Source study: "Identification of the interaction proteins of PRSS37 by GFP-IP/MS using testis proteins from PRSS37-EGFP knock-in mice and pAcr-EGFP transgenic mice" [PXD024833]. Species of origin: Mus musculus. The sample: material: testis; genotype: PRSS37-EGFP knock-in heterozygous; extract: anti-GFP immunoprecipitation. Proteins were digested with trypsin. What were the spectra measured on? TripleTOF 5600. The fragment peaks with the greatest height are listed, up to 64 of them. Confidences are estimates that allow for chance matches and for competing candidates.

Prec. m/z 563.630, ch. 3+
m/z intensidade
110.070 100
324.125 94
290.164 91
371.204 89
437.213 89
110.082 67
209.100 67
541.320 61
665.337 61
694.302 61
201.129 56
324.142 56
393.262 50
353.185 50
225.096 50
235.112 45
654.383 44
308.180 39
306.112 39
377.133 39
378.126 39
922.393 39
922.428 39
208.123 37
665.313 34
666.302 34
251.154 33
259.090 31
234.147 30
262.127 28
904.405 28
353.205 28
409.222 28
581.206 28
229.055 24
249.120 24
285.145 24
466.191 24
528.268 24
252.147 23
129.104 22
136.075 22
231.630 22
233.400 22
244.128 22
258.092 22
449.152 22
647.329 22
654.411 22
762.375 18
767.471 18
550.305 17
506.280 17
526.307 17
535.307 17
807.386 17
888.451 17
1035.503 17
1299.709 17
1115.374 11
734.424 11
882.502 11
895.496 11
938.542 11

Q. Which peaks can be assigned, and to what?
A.
- y2 +SK, 234.147
- y3 +H, 371.204
- y5 +GI, 541.320
- y6 +L, 654.383
- y7 +I, 767.471
- y8 +D, 882.502
- b2 +C(cam)P, 258.092
- b4 +HA, 466.191
- b5 +D, 581.206
- b6 +I, 694.302
- b7 +L, 807.386
- b8 +D, 922.393
- b9 +I, 1035.503
- y1-H2O, 129.104
- b3-H2O, 377.133
- b8-H2O, 904.405
- a6, 666.302
- int. HADI, 437.213
- Imm-H, 110.070

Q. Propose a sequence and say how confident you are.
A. C(cam)PHADILDILGIHSK
Confidence: 0.99
Alternatives: n/a

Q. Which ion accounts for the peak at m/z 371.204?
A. mz=371.204; ion=y3; description=the last 3 residues (HSK), charge 1+

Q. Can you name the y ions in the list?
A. y2, y3, y5, y6, y7 and y8.

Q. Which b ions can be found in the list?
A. b2, b4, b5, b6, b7, b8 and b9.

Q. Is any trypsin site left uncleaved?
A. Zero missed sites.